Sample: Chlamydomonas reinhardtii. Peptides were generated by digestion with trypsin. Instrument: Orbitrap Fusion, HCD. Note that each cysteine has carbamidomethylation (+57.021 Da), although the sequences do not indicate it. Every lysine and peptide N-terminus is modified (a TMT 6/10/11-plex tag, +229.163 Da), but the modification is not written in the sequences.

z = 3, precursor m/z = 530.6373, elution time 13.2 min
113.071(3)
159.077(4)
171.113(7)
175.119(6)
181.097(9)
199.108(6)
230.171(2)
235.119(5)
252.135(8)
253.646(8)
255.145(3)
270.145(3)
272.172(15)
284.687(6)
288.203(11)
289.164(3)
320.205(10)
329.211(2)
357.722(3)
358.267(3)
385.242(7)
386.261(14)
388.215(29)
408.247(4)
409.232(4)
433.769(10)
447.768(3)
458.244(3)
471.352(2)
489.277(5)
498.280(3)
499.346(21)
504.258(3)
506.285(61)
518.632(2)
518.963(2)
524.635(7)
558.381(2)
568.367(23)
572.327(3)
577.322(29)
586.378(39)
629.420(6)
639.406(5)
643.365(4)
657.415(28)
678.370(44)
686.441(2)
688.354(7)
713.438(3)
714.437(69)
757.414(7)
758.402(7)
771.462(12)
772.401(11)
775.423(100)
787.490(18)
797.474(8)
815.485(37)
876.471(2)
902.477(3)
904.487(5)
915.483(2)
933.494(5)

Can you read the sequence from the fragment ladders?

Precursor m/z 530.6373 at 3+ works out to 1588.890 Da neutral mass.

From the C-terminus, the y series, with water plus one proton (19.018) as its origin:
y1 175.119: +156.101 = R
y2 272.172: +97.053 = P
y3 409.232: +137.060 = H
y4 506.285: +97.053 = P
y5 577.322: +71.037 = A
y6 678.370: +101.048 = T
y7 775.423: +97.053 = P
y8 876.471: +101.048 = T
y9 933.494: +57.023 = G
What remains between the final y ion and the whole peptide (MH+)? 656.40 = a gap of unknown composition

Take a proton (1.007) as the start and read the b series from the N-terminus:
b? 386.261: +385.254 = tentatively R, or G + V, after taking off the terminal +229.16, order unknown
b? 499.346: +113.085 = L/I
b? 586.378: +87.032 = S
b? 657.415: +71.037 = A
b? 714.437: +57.022 = G
b? 815.485: +101.048 = T

Partial sequence: [385.254 Da]LSAGTPTAPHPR. I and L are not distinguished.

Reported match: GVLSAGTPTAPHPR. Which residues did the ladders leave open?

385.254 = [+229.1629]-GV (calculated 385.253)
The peptide's calculated mass is 1588.889 Da.

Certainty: near certain, 99%
Ions assigned:
  175.119 y1
  272.172 y2
  409.232 y3
  506.285 y4
  253.646 y4²⁺
  577.322 y5
  289.164 y5²⁺
  678.370 y6
  775.423 y7
  388.215 y7²⁺
  876.471 y8
  933.494 y9
  386.261 b2
  499.346 b3
  586.378 b4
  657.415 b5
  714.437 b6
  815.485 b7
  255.145 y2-NH3
  757.414 y7-H2O
  758.402 y7-NH3
  915.483 y9-H2O
  458.244 y9-H2O²⁺
  568.367 b4-H2O
  639.406 b5-H2O
  797.474 b7-H2O
  358.267 a2
  471.352 a3
  558.381 a4
  629.420 a5
  686.441 a6
  787.490 a7
  524.635 parent-H2O³⁺
  159.077 int SA
  171.113 int TP-CO
  181.097 int TP-H2O
  199.108 int TP
  235.119 int PH
  252.135 int PTA-H2O
  270.145 int PTA
  504.258 int PTAPH
  230.171 cleaved tag